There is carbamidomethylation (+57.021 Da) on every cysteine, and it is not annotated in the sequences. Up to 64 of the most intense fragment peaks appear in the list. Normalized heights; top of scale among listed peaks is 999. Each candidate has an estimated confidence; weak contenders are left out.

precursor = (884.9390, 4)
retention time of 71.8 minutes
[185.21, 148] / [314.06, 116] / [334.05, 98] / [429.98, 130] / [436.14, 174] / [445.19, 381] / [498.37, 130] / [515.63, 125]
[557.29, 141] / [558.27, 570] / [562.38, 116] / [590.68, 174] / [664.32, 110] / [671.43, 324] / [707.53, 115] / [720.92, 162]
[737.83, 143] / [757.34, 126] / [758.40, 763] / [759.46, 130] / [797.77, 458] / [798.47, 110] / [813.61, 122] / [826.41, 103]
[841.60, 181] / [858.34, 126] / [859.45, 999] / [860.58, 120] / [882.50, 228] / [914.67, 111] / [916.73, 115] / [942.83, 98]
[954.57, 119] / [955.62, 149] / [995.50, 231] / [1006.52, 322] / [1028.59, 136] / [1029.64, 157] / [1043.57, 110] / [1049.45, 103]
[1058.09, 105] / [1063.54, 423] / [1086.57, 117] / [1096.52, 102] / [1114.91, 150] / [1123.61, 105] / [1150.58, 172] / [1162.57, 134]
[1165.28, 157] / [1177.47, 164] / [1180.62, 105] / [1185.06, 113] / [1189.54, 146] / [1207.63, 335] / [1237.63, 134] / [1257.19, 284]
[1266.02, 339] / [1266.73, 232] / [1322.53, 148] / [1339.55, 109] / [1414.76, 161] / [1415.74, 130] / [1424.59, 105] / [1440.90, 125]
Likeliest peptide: K(+8)LADQCTGLQGFLVFHSFGGGTGSGFTSLLMER(+10) [99%]
PTMs: a heavy SILAC label on K1 and a heavy SILAC label on R33 | Formula: C144[13C]12H240N36[15N]6O47S2 | Calculated mass: 3535.7347 Da | Error: -2.2 ppm | Matched intensity: 65% | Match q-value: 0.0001
Explained peaks:
[185.21, 148] <y1> / [314.06, 116] <y2> / [334.05, 98] <unknown> / [429.98, 130] <unknown> / [436.14, 174] <b4> / [445.19, 381] <y3> / [498.37, 130] <b9 2+> / [515.63, 125] <unknown>
[557.29, 141] <unknown> / [558.27, 570] <y4> / [562.38, 116] <b10 2+> / [590.68, 174] <unknown> / [664.32, 110] <b12 2+> / [671.43, 324] <y5> / [707.53, 115] <unknown> / [720.92, 162] <b13 2+>
[737.83, 143] <unknown> / [757.34, 126] <unknown> / [758.40, 763] <y6> / [759.46, 130] <y6 13C> / [797.77, 458] <unknown> / [798.47, 110] <unknown> / [813.61, 122] <unknown> / [826.41, 103] <unknown>
[841.60, 181] <unknown> / [858.34, 126] <unknown> / [859.45, 999] <y7> / [860.58, 120] <y7 13C> / [882.50, 228] <b8> / [914.67, 111] <unknown> / [916.73, 115] <unknown> / [942.83, 98] <unknown>
[954.57, 119] <unknown> / [955.62, 149] <unknown> / [995.50, 231] <b9> / [1006.52, 322] <y8> / [1028.59, 136] <unknown> / [1029.64, 157] <b18 2+> / [1043.57, 110] <unknown> / [1049.45, 103] <unknown>
[1058.09, 105] <b19 2+> / [1063.54, 423] <y9> / [1086.57, 117] <b20 2+> / [1096.52, 102] <y21-H2O 2+ or y31 3+> / [1114.91, 150] <b21 2+> / [1123.61, 105] <b10> / [1150.58, 172] <y10> / [1162.57, 134] <b11-H2O>
[1165.28, 157] <unknown> / [1177.47, 164] <unknown> / [1180.62, 105] <b11> / [1185.06, 113] <b23-H2O 2+> / [1189.54, 146] <y11-H2O> / [1207.63, 335] <y11> / [1237.63, 134] <b24 2+> / [1257.19, 284] <b25-H2O 2+>
[1266.02, 339] <b25 2+> / [1266.73, 232] <unknown> / [1322.53, 148] <unknown> / [1339.55, 109] <b26 2+> / [1414.76, 161] <unknown> / [1415.74, 130] <unknown> / [1424.59, 105] <unknown> / [1440.90, 125] <unknown>

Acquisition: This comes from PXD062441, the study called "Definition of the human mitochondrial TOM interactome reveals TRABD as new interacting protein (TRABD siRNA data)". Organism(s): Homo sapiens. The protease used was trypsin. Precursors were fragmented using HCD; instrument: Orbitrap Ascend. Fragment m/z values are accurate only to about 0.5.